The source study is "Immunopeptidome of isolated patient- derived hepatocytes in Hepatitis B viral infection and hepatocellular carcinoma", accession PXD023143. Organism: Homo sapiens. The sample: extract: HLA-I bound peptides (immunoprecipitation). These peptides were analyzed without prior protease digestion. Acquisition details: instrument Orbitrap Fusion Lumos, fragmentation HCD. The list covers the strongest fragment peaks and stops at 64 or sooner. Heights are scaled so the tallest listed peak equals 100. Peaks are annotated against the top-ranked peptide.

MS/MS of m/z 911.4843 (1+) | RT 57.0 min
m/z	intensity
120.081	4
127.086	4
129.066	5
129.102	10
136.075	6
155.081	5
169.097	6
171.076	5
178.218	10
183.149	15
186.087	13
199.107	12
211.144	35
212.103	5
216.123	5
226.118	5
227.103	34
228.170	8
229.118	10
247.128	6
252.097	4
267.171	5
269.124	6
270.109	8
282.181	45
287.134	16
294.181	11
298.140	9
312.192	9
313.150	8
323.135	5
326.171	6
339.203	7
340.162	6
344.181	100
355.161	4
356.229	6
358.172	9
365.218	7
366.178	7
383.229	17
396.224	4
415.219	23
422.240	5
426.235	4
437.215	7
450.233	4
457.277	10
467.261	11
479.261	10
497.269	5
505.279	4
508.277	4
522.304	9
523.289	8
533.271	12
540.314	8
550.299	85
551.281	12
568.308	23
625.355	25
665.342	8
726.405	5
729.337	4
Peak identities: y2 +EV 247.13, y3 +P 344.18, y4 +A 415.22, y6 +PL 625.36, y7 +T 726.41, b2 +GQ 186.09, b3 +T 287.13, b5 +PL 497.27, b6 +A 568.31, y2-H2O 229.12, y3-H2O 326.17, b4-H2O 366.18, b5-H2O 479.26, b6-H2O 550.30, b6-NH3 551.28, a6 540.31, internal AP 169.10, internal PL-CO 183.15, internal TP 199.11, internal PL 211.14, internal PE 227.10, internal PLA 282.18, internal TPL-H2O 294.18, internal APE 298.14, internal TPL 312.19, internal TPLA 383.23, internal PLAPE 508.28
Call: GQTPLAPEV
Assignment confidence: firm, 99%
PTMs: none | Theoretical neutral mass: 910.4760 Da | Precursor mass error: +1.1 ppm | Cleavages seen: 5 of 8 | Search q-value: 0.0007 | Source protein: Lysine-specific demethylase 3B (KDM3B, Q7LBC6) | Location: 390-398 | Taxon: Homo sapiens | Order not shown by the fragments: G1-Q2, P4-L5, E8-V9